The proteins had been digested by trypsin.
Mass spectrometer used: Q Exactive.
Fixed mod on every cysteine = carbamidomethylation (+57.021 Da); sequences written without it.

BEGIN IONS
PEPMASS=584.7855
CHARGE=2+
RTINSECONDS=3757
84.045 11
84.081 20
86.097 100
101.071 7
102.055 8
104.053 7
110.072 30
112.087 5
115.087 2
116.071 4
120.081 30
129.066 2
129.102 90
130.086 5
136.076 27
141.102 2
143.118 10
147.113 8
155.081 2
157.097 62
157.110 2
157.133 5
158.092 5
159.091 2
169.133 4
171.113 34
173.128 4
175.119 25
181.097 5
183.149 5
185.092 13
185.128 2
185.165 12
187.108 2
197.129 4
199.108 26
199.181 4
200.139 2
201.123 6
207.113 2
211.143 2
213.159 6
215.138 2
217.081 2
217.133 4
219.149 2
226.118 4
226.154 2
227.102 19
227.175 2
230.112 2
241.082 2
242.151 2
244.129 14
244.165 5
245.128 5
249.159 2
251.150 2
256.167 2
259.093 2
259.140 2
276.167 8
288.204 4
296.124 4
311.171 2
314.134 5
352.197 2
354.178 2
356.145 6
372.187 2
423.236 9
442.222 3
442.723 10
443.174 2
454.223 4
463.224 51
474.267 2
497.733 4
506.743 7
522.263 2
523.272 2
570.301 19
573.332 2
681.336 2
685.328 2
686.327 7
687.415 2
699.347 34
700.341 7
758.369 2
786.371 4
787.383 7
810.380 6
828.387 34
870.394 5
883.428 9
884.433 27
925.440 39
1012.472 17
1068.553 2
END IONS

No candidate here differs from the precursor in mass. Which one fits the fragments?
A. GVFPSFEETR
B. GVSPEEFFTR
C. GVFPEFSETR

Selected: B, GVSPEEFFTR. b and y ions with a match: 5 for A, 12 for B and 5 for C.

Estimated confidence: 0.99
Annotation:
84.05	imm(E-H2O)
102.06	imm(E)
112.09	imm(R-NH3)
120.08	imm(F)
129.10	a2
157.10	b2
157.11	y1-H2O
158.09	y1-NH3
175.12	y1
185.09	int. SP
187.11	int. VS
199.11	int. PE-CO
226.12	b3-H2O
227.10	int. PE
241.08	int. EE-H2O
244.13	b3
259.09	int. EE
259.14	y2-NH3
276.17	y2
296.12	int. SPE-H2O
314.13	int. SPE
356.15	int. PEE
423.24	y3
443.17	int. SPEE
454.22	y7-H2O++
463.22	y7++
497.73	y8-H2O++
506.74	y8++
570.30	y4
681.34	y5-H2O
699.35	y5
810.38	y6-H2O
828.39	y6
925.44	y7
1012.47	y8